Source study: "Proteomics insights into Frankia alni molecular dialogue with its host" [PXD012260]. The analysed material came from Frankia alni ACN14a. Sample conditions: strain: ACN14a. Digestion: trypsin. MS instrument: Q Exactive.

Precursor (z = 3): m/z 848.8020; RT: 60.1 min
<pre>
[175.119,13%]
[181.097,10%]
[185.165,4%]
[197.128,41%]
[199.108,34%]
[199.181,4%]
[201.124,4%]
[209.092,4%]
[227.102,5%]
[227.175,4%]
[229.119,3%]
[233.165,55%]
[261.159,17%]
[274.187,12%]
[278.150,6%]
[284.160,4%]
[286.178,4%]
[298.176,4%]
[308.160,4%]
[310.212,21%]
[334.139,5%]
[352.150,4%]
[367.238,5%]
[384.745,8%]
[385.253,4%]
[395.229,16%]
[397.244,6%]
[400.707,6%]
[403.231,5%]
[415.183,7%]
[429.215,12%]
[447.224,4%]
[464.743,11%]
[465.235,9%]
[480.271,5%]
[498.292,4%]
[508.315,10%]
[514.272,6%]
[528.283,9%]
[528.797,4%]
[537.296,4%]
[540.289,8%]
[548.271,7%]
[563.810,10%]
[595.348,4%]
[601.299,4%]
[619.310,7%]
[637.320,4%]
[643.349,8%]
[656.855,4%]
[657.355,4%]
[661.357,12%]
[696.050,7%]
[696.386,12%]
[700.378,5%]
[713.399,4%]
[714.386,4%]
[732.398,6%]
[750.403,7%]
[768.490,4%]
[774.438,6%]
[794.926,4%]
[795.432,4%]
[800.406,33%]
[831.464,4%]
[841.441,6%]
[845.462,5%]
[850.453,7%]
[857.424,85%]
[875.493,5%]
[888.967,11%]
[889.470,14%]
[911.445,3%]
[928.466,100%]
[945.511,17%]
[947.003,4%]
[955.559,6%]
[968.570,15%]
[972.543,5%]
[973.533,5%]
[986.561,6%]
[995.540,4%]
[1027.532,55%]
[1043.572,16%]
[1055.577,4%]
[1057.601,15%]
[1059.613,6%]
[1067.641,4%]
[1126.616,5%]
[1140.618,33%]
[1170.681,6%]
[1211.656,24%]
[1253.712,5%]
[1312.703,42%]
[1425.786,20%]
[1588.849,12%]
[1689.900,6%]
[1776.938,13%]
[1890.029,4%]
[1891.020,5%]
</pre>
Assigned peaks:
928.466  y8+
857.424  y7+
233.165  a2+
1027.532  y9+
1312.703  y12+
197.128  int. PV
199.108  int. PT
800.406  y6+
1140.618  y10+
1211.656  y11+
310.212  int. PVI
1425.786  y13+
261.159  b2+
945.511  y17++
1043.572  y19++
395.229  int. PTPV
889.470  y16++ 13C
1776.938  y16+
175.119  y1+
1588.849  y14+
661.357  int. PVISTY
274.187  y2+
429.215  y7++
888.967  y16++
508.315  int. PTPVI
181.097  int. PT-H2O
465.235  int. ISTY
540.289  y4+
1689.900  y15+
400.707  y6++
397.244  int. PVIS
514.272  y9++
403.231  y3+
1891.020  y17+ 13C
334.139  int. STY-H2O
298.176  int. TPV
657.355  y12++ 13C
795.432  y14++ 13C
595.348  int. PTPVIS
1890.029  y17+
352.150  int. STY
498.292  int. PVIST
201.124  int. IS
713.399  y13++
794.926  y14++
656.855  y12++
286.178  int. ITA
911.445  y8-NH3+
229.119  int. EV
Best candidate: FLPTPVISTYITALVAGPYHEVR (prob. 99%)
Mods: none; Formula: C121H186N28O32; Precursor mass error: +2.1 ppm; Share of listed intensity explained: 74%; Bonds covered: 18 of 22; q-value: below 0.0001; From protein: Aminopeptidase N (FRAAL1858, Q0RPM3); Position in protein: 179-201; Protein's organism: Frankia alni; Precursor neutral mass: 2543.384 Da